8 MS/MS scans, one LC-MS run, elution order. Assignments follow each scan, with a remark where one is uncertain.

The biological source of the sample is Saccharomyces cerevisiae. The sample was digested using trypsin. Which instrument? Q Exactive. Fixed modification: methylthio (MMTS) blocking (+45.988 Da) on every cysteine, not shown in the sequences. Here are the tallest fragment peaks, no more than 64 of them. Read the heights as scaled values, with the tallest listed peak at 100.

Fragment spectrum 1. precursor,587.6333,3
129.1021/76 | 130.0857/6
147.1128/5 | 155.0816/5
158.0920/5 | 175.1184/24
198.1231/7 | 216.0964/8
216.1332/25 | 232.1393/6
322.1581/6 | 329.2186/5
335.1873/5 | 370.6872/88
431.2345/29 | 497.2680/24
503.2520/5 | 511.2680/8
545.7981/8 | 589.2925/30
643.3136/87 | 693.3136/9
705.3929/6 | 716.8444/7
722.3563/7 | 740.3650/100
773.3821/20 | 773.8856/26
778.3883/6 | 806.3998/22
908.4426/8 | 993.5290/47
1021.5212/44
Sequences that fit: {"SKIQDKEGIPPDQQR and a sodium ion in place of a proton (+21.982 Da), position not fixed by the fragments": "highly likely"}
Fragment matches: y1-NH3 (158.09), y1 (175.12), b2-H2O (198.12), b2 (216.13), y5 2+ (322.16), b3 (329.22), y6 2+ (370.69), y3 (431.23), b9 2+ (511.27), y5 (643.31), y12 2+ (716.84), y6-H2O (722.36), y6 (740.37), y13 2+ (773.38), y13 2+ isotope (773.89), b8 (908.44), a9 (993.53), b9 (1021.52)

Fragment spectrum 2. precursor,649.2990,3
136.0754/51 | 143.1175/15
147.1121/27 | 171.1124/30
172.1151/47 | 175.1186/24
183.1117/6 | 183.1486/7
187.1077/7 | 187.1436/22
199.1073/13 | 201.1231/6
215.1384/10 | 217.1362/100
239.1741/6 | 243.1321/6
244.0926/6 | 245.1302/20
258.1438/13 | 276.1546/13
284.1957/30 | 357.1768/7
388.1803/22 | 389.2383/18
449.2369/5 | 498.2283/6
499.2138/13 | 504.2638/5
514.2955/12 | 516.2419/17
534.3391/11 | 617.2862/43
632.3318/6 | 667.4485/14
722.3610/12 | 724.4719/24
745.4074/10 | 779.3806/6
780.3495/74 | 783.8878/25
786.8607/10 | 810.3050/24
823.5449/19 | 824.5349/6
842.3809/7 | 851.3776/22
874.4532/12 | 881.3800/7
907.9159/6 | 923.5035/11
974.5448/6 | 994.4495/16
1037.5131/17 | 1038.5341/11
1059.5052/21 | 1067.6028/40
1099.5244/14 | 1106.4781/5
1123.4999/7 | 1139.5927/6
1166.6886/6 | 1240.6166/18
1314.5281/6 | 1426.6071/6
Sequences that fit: {"MLEEGNNVYEIQDLEK plus a sodium ion in place of a proton (+21.982 Da), site not determined": "highly likely"}
Fragment matches: Imm-Y (136.08), y1 (147.11), a2 (217.14), b2 (245.13), y2-H2O (258.14), y2 (276.15), IQD internal (357.18), y3 (389.24), y4 (504.26), y5 (632.33), y6 (745.41), y13 2+ (786.86), b7 (810.31), y14-H2O 2+ (842.38), y14 2+ (851.38), y7 (874.45), y15 2+ (907.92), y8 (1037.51)

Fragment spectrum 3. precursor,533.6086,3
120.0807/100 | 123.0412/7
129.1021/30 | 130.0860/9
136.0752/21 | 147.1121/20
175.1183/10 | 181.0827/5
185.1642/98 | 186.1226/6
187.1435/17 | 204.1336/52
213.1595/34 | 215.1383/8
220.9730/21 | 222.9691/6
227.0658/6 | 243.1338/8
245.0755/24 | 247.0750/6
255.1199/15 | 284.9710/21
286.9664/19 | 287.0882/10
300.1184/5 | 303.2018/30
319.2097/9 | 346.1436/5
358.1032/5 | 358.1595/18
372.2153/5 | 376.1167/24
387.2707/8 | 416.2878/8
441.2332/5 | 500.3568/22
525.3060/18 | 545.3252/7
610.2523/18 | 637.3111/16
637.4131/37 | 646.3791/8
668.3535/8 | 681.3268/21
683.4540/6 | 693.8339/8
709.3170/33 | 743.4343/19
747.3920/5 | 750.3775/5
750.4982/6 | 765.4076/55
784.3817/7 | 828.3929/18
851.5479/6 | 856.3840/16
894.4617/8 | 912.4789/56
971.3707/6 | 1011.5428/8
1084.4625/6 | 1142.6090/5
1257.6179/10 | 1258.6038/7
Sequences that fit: {"VLEDMVFPTEIVGK + a sodium ion in place of a proton (+21.982 Da) (site open)": "highly likely"}
Fragment matches: Imm-F (120.08), y1-H2O (129.10), y1-NH3 (130.09), y1 (147.11), a2 (185.16), y2-H2O (186.12), y2 (204.13), b2 (213.16), LE-CO internal (215.14), LE internal (243.13), y3 (303.20), y7 2+ (372.22), y4 (416.29), PTEI internal (441.23), y5 (545.33), b5 (610.25), y6 (646.38), a6 (681.33), y12 2+ (693.83), b6 (709.32), y7 (743.43), y13 2+ (750.38), a7 (828.39), b7 (856.38), y11 (1257.62)

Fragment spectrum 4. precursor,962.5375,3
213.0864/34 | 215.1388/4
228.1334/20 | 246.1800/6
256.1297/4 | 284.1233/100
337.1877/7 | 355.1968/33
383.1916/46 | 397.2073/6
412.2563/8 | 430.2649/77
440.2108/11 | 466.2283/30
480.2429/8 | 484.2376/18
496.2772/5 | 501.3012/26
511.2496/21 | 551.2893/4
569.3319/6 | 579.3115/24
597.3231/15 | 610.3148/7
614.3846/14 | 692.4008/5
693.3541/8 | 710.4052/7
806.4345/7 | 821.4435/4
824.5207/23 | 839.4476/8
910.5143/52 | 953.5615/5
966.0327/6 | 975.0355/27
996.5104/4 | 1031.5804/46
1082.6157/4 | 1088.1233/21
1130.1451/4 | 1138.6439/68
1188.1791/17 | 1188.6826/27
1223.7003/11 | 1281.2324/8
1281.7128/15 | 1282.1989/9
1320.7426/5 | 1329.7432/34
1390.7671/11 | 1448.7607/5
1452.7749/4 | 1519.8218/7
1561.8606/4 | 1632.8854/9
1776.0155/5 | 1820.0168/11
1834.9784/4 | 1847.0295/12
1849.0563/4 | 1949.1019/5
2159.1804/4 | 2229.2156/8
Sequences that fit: {"TGPK[Carbamyl]ALPDAVTIIEPKEEEPILAPSVK": "about even"}
Fragment matches: a3 (228.13), y2 (246.18), b3 (256.13), y4-H2O (412.26), y4 (430.26), y5 (501.30), y11-H2O 2+ (597.32), y6 (614.38), y8 (824.52), y9 (953.56), b13 (1320.74)

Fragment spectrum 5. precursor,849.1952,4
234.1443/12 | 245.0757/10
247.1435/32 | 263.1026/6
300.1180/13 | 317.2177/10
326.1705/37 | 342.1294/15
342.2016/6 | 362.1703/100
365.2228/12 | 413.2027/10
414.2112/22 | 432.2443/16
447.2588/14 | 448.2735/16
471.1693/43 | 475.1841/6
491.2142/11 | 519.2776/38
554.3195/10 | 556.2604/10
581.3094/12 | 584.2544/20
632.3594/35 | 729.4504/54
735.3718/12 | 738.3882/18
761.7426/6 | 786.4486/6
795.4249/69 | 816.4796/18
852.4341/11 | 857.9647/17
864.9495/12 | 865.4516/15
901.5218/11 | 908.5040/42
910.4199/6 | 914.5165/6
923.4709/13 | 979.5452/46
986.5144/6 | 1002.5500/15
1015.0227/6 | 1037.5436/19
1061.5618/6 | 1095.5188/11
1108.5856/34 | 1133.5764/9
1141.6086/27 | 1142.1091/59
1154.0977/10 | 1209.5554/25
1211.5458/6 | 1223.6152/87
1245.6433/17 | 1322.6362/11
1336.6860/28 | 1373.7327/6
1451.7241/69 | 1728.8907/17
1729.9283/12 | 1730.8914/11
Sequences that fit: {"LSPDLPDEEIPTLELPKDLDMKDHLEFLK at M+3": "about even"}
Fragment matches: b4 (413.20), y4-NH3 (519.28), y5-NH3 (632.36), y6 (786.45), y14 2+ (864.95), y14 2+ isotope (865.45), y23 3+ (923.47), y19 2+ (1141.61), y19 2+ isotope (1142.11), b22 2+ (1245.64), y14 (1728.89)

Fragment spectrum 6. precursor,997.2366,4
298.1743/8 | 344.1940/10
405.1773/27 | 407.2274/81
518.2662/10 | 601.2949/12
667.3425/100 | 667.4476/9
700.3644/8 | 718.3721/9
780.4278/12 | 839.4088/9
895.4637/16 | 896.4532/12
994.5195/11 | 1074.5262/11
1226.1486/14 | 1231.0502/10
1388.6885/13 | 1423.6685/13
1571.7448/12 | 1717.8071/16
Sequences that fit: {"SLGM[Oxidation]IQSINNIEAYPVTGYTVFFN[Deamidated]GEQVDIPYPYK at M+1": "highly likely"}
Explained intensity: 72%
Fragment matches: PVT internal (298.17), b4 (405.18), y3 (407.23), b5 (518.27), y5 (667.34), y6 (780.43), y7 (895.46), y8 (994.52), b10 (1074.53), y12 (1423.67), y14 (1717.81)

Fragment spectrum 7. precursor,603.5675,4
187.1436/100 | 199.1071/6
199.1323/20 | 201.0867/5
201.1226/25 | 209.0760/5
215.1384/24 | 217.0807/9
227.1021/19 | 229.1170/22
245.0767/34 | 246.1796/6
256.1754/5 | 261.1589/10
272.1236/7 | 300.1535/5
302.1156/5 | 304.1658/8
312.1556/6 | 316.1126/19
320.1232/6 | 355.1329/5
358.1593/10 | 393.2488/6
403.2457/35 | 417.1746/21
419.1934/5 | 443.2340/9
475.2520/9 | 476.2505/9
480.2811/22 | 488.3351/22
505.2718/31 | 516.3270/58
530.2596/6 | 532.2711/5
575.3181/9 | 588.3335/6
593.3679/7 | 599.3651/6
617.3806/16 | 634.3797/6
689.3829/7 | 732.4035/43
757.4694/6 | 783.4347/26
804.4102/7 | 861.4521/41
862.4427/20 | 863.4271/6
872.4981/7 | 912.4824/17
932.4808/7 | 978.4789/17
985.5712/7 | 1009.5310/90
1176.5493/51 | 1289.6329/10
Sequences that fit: {"RVFITDEAEDLIPEW[Trp->Kynurenin]LSFVK": "highly likely"}
Explained intensity: 82%
Fragment matches: IT-CO internal (187.14), PE-CO internal (199.11), EA internal (201.09), LS internal (201.12), IT internal (215.14), TD internal (217.08), PE internal (227.10), DL internal (229.12), DE internal (245.08), y2 (246.18), b2 (256.18), FI internal (261.16), EW[Trp->Kynurenin]-H2O internal (302.12), W[Trp->Kynurenin]L internal (304.17), DEA internal (316.11), EW[Trp->Kynurenin] internal (320.12), EDL internal (358.16), y3 (393.25), b3 (403.25), PEW[Trp->Kynurenin] internal (417.17), y4 (480.28), a4 (488.34), y8 2+ (505.27), b4 (516.33), IPEW[Trp->Kynurenin] internal (530.26), y5 (593.37), b5-H2O (599.37), b5 (617.38), b6 (732.40), y6 (783.43), b7 (861.45), y7 (912.48), b8 (932.48), y8 (1009.53), b10 (1176.55), b11 (1289.63)

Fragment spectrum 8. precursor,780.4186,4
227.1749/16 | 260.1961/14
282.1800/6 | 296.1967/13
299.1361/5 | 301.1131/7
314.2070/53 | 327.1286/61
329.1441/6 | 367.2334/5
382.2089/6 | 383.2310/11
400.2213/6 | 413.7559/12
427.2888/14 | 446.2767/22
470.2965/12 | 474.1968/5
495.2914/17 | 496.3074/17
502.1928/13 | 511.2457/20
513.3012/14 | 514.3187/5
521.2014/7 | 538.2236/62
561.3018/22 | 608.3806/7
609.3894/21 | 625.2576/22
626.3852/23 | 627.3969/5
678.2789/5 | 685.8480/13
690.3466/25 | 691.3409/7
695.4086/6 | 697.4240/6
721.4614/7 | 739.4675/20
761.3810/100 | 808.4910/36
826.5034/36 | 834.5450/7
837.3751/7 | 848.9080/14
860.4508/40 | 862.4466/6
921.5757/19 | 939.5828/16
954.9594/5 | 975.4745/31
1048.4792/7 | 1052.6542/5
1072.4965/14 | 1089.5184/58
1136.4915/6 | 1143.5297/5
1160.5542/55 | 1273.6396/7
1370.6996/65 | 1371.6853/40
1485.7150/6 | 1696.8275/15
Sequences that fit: {"TVLLSIQALLASPNPNDPLANDVAEDWIK at M+1": "highly likely"}
Explained intensity: 78%
Fragment matches: LL internal (227.17), y2 (260.20), PLA internal (282.18), b3-H2O (296.20), SPN internal (299.14), AND internal (301.11), b3 (314.21), PND internal (327.13), NDV internal (329.14), SIQA internal (400.22), b4 (427.29), y3 (446.28), b5-H2O (496.31), AEDW internal (502.19), PLAND internal (511.25), b5 (514.32), PNPND internal (538.22), y4 (561.30), b6-H2O (609.39), b6 (627.40), y12 2+ (685.85), y5 (690.35), y6 (761.38), b8-H2O (808.49), b8 (826.50), y15 2+ (848.91), y7 (860.45), b9-H2O (921.58), b9 (939.58), y8 (975.47), b10 (1052.65), y9-NH3 (1072.50), y9 (1089.52), y10-NH3 (1143.53), y10 (1160.55), y11 (1273.64), y12 (1370.70), y13 (1485.72), y15 (1696.83)